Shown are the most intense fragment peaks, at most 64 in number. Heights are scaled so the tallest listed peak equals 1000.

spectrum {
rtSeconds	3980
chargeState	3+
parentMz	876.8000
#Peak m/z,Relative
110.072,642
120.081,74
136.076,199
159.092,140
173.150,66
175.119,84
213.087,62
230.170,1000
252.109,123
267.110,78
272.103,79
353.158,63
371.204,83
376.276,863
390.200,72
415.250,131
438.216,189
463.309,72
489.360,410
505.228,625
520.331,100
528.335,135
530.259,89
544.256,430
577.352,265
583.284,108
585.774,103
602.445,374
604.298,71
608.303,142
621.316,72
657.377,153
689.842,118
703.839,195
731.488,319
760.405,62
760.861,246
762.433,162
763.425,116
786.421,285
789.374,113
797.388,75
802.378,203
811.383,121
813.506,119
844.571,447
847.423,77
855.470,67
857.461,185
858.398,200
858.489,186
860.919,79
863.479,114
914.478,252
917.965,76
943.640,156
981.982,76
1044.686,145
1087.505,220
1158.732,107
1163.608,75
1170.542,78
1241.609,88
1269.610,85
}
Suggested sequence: [TMT6plex]-C[Carbamidomethyl]DVRDPDM[Oxidation]VHNTVLELIK[TMT6plex]
Confidence in the match: probable
Modifications: a TMT 6/10/11-plex tag on the N-terminus, carbamidomethylation on C1, oxidation on M8 and a TMT 6/10/11-plex tag on K18
Molecular formula: C107[13C]8H192N28[15N]2O35S2
Error: -1.3 ppm
Intensity explained: 58%
From protein: 2,4-dienoyl-CoA reductase [(3E)-enoyl-CoA-producing], mitochondrial (Decr1, Q9CQ62)
Residues: 116-133
Neutral mass: 2627.378 Da
Identified fragments: 230.170 (intact tag), 376.276 (y1), 110.072 (Imm-H), 505.228 (b2), 844.571 (y5), 544.256 (b7++), 489.360 (y2), 602.445 (y3), 731.488 (y4), 1087.505 (b7), 858.398 (b5-NH3), 438.216 (b5++), 943.640 (y6), 1044.686 (y7), 252.109 (internal-HN), 1158.732 (y8), 1269.610 (b9-CH4SO), 371.204 (internal-DVR), 1170.542 (b8-CH4SO), 390.200 (b1), 604.298 (b3), 855.470 (precursor-CH4SO+++), 353.158 (internal-HNT), 213.087 (internal-DP), 760.405 (b4)

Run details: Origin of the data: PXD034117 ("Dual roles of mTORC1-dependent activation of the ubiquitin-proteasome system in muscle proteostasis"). Sample source (organism): Mus musculus. Conditions of this sample: material: skeletal muscle. For digestion, trypsin was used. Tandem mass spectra were obtained on Q Exactive HF.